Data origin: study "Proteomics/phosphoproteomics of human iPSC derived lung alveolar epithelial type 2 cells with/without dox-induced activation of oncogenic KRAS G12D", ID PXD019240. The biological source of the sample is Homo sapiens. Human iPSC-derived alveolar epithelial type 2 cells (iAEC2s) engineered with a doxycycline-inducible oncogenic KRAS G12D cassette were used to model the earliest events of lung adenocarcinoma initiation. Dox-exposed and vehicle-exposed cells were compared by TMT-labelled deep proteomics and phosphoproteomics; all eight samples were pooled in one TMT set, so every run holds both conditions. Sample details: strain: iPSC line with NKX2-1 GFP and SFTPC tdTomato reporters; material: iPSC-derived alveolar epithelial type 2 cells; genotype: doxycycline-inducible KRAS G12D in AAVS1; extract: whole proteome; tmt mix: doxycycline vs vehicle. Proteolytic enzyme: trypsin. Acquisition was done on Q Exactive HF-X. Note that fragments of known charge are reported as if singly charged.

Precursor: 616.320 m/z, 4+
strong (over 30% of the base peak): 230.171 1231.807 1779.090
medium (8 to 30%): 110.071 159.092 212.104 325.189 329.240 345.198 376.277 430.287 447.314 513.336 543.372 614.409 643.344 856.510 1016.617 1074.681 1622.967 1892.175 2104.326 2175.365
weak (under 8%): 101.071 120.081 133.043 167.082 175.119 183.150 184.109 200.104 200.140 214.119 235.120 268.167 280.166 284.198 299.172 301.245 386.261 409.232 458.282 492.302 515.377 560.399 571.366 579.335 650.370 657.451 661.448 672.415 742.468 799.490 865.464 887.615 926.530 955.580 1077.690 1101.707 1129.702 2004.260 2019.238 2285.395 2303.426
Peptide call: [TMT6plex]-VYSASQWDC[Carbamidomethyl]PLGLIPHPHR, probability 0.90
Modifications: a TMT 6/10/11-plex tag on the N-terminus and carbamidomethylation on C9; Calculated mass: 2461.2528 Da; Explained intensity: 21%; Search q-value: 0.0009; Source protein: DNA damage-binding protein 2 (DDB2, Q92466); Organism: Homo sapiens; Measured neutral mass: 2461.251 Da
Fragment annotation:
101.071 → Q immonium
110.071 → H immonium
133.043 → C(cam) immonium
159.092 → W immonium
175.119 → y1
230.171 → whole tag
301.245 → a1
329.240 → b1
409.232 → y3
492.302 → b2
579.335 → b3
643.344 → y5
650.370 → b4
865.464 → b6
926.530 → y8